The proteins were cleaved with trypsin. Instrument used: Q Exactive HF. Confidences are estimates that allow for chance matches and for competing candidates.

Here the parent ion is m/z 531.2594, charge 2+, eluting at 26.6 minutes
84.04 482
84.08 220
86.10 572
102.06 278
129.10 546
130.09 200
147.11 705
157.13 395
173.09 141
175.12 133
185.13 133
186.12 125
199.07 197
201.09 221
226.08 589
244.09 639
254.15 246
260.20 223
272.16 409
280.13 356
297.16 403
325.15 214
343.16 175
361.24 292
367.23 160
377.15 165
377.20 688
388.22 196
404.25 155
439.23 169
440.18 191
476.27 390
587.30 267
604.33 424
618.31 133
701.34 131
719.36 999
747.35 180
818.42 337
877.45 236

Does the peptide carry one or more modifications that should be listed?
No, there is none to report.

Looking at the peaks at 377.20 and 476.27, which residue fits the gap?
Observed difference: 99.07. Matching residue: valine (V). Residue mass: 99.07.

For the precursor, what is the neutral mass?
Take the m/z, subtract 1.00728, multiply what remains by 2, and you get 1060.504 Da.

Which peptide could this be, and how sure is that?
{"ENVDQVTEK": "99%"}

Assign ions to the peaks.
mz,ion
719.36,y6
147.11,y1
377.20,y3
244.09,b2
226.08,b2-H2O
129.10,y1-H2O
84.04,Imm-E-H2O
604.33,y5
476.27,y4
818.42,y7
102.06,a1
587.30,y5-NH3
84.08,Imm-K-NH3
325.15,b3-H2O
130.09,y1-NH3
440.18,b4-H2O
343.16,b3
701.34,y6-H2O

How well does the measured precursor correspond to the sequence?
We calculate m/z 531.2591, so the error is +0.5 ppm.

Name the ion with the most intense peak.
The peak at m/z 719.36 is the ion y6, which here means the last 6 residues (DQVTEK), charge 1+.

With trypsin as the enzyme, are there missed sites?
None were missed.

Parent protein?
Pyrimidine-nucleoside phosphorylase (BATR1942_17740, A0ABM5M2R0), residues 402 to 410.